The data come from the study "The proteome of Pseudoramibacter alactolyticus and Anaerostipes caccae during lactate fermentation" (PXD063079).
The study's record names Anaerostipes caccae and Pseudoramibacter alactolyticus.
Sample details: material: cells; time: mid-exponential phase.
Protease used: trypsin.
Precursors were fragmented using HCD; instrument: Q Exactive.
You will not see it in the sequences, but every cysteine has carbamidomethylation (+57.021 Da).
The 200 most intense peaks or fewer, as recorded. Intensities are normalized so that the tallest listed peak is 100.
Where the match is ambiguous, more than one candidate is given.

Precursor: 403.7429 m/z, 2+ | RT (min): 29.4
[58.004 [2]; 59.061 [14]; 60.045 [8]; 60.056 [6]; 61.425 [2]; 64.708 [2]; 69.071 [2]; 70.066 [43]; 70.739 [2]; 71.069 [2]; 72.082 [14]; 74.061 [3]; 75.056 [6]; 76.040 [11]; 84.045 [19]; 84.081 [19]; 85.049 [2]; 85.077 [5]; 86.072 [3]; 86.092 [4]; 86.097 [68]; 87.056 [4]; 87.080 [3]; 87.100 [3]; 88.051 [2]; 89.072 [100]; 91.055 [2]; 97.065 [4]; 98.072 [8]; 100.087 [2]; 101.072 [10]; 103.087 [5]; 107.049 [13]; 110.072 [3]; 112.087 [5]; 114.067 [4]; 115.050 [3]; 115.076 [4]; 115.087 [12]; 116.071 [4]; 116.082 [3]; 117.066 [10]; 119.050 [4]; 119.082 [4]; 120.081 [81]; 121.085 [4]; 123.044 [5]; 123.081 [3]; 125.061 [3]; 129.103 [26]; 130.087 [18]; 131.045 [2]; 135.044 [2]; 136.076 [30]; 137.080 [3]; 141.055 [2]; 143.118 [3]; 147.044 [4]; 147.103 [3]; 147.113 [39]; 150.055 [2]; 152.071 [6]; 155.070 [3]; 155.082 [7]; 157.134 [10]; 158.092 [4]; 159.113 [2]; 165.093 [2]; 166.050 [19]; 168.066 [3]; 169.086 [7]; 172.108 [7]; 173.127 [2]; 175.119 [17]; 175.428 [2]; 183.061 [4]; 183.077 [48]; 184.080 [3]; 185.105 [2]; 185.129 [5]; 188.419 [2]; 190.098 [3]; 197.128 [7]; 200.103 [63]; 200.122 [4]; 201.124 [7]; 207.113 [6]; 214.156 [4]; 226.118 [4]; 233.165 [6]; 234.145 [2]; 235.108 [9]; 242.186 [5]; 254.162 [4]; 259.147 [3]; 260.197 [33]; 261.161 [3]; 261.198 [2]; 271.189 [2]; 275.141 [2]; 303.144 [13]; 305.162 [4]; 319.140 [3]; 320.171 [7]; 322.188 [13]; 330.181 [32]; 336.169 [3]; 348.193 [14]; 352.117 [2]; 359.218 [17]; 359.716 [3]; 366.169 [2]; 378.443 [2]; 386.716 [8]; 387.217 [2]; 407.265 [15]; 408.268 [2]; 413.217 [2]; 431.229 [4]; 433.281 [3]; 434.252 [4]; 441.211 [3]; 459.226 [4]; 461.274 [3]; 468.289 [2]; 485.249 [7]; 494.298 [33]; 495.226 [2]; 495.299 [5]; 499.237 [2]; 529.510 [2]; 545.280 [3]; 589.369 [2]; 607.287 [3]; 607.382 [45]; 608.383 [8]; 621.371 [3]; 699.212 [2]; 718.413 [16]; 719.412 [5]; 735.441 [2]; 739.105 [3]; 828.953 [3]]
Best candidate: AQLSFLK [99%]
Theoretical neutral mass: 805.4698 Da
Share of listed intensity explained: 50%
Protein's organism: Anaerostipes caccae
Measured neutral mass: 805.471 Da
Order taken from the database: none
Peaks accounted for:
y1: 147.113
y2: 260.197
y3: 407.265
y4: 494.298
y5: 607.382
y6: 735.441
b2: 200.103
y1-H2O: 129.103
y1-NH3: 130.087
y2-H2O: 242.186
y5-H2O: 589.369
y6-NH3: 718.413
y6-H2O²⁺: 359.218
b2-NH3: 183.077
a2: 172.108
int. LSF-H2O: 330.181
int. LSF: 348.193
int. LSFL: 461.274
immonium S: 60.045
immonium Q-NH3: 84.045
immonium K-NH3: 84.081
immonium L/I: 86.097
immonium Q: 101.072
immonium F: 120.081
immonium Q-NH3 isotope: 85.049
immonium L/I isotope: 87.100
immonium F isotope: 121.085
b2-NH3 isotope: 184.080
y2 isotope: 261.198
y6-H2O²⁺ isotope: 359.716
y3 isotope: 408.268
y4 isotope: 495.299
y5 isotope: 608.383
y6-NH3 isotope: 719.412